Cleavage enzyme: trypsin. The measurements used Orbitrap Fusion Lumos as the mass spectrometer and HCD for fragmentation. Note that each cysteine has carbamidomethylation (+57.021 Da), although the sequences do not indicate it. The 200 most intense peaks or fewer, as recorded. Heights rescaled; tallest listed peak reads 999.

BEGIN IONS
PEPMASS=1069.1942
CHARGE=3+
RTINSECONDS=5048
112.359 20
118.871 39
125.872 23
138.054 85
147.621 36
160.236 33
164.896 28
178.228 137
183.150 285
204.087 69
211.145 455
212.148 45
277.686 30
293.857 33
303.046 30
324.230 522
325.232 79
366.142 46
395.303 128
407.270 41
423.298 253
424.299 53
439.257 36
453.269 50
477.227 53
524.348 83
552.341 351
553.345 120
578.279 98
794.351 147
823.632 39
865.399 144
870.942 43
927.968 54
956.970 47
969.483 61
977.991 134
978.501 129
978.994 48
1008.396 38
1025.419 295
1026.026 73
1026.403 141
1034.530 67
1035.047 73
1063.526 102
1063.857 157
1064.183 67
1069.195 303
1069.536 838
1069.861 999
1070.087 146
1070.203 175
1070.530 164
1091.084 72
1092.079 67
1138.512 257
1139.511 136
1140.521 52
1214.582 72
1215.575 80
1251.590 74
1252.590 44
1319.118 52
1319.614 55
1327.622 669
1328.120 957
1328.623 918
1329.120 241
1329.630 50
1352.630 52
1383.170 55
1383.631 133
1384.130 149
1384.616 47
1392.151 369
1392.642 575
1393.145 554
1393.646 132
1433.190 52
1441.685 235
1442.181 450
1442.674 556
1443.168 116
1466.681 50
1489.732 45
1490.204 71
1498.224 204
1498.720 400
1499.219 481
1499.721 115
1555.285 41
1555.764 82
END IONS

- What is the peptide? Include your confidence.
  - PLLVEPEGIEREETFNTLLCASETGGSEK [high, 99%]

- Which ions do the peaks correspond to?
  y5+ 477.23
y6+ 578.28
y8+ 794.35
y9+ 865.40
y10+ 1025.42
y11+ 1138.51
y12+ 1251.59
y13+ 1352.63
y14+ 1466.68
y22++ 1214.58
y24++ 1327.62
y25++ 1392.15
y26++ 1441.69
y27++ 1498.22
b2+ 211.15
b3+ 324.23
b4+ 423.30
b5+ 552.34
b17++ 977.99
b18++ 1034.53
b19++ 1091.08
y10-NH3+ 1008.40
y24-NH3++ 1319.12
y25-NH3++ 1383.63
y26-NH3++ 1433.19
y27-NH3++ 1489.73
b17-NH3++ 969.48
b18-NH3++ 1026.03
a2+ 183.15
a4+ 395.30
a5+ 524.35
precursor-NH3+++ 1063.53
precursor+++ 1069.20
internal LVEP 439.26
b2+ iso1 212.15
b3+ iso1 325.23
b4+ iso1 424.30
b5+ iso1 553.35
b17++ iso1 978.50
b17++ iso2 978.99
precursor-NH3+++ iso1 1063.86
precursor-NH3+++ iso2 1064.18
precursor+++ iso1 1069.54
precursor+++ iso2 1069.86
precursor+++ iso3 1070.20
y11+ iso1 1139.51
y11+ iso2 1140.52
y12+ iso1 1252.59
y24-NH3++ iso1 1319.61
y24++ iso1 1328.12
y24++ iso2 1328.62
y24++ iso3 1329.12
y25-NH3++ iso1 1384.13
y25++ iso1 1392.64
y25++ iso2 1393.15
y25++ iso3 1393.65
y26++ iso1 1442.18
y26++ iso2 1442.67
y26++ iso3 1443.17
y27++ iso1 1498.72
y27++ iso2 1499.22
y27++ iso3 1499.72

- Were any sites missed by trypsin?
  Count: 1. Location: after R11.

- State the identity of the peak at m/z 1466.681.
  The peak at m/z 1466.681 belongs to y14+, i.e. the last 14 residues (NTLLCASETGGSEK), charge 1+.

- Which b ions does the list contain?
  b2, b3, b4, b5, b17, b18 and b19.